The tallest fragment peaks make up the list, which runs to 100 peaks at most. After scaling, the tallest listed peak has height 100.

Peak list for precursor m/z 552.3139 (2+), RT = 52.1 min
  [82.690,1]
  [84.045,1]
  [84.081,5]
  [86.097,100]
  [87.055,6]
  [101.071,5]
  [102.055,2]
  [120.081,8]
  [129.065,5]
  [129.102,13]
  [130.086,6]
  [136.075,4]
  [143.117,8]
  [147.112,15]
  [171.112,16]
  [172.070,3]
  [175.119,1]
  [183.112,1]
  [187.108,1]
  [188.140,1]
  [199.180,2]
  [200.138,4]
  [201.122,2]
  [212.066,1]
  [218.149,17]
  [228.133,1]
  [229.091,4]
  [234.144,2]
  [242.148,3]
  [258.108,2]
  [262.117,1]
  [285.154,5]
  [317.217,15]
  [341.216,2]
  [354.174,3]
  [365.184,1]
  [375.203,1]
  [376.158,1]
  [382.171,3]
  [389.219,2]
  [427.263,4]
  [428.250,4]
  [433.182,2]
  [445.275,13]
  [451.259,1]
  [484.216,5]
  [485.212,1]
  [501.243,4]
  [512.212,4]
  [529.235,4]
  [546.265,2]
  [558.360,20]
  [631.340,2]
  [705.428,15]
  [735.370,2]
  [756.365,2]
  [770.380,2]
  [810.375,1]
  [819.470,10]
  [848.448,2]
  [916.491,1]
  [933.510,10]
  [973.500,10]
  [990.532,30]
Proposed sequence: IGNNFLQVAK - 0.99
Matched intensity: 87%
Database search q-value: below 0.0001
Labelled peaks:
m/z 84.05: immonium Q-17
m/z 84.08: immonium K-17
m/z 86.10: immonium L/I
m/z 87.06: immonium N
m/z 101.07: immonium Q
m/z 120.08: immonium F
m/z 129.10: y1-18
m/z 130.09: y1-17
m/z 143.12: a2
m/z 147.11: y1
m/z 171.11: b2
m/z 172.07: internal-GN
m/z 200.14: y2-18
m/z 201.12: y2-17
m/z 218.15: y2
m/z 228.13: internal-QV
m/z 229.09: internal-NN
m/z 242.15: internal-LQ
m/z 262.12: internal-NF
m/z 285.15: b3
m/z 317.22: y3
m/z 341.22: internal-LQV
m/z 375.20: internal-NFL
m/z 376.16: internal-NNF
m/z 382.17: b4-17
m/z 389.22: internal-FLQ
m/z 427.26: y4-18
m/z 428.25: y4-17
m/z 433.18: internal-GNNF
m/z 445.28: y4
m/z 529.24: b5-17
m/z 546.27: b5
m/z 558.36: y5
m/z 705.43: y6
m/z 770.38: b7-17
m/z 819.47: y7
m/z 916.49: y8-17
m/z 933.51: y8
m/z 973.50: y9-17
m/z 990.53: y9

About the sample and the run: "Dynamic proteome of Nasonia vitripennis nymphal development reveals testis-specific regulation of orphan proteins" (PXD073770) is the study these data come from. The sample originates from Nasonia vitripennis. enzyme=trypsin. These spectra were measured on Q Exactive HF.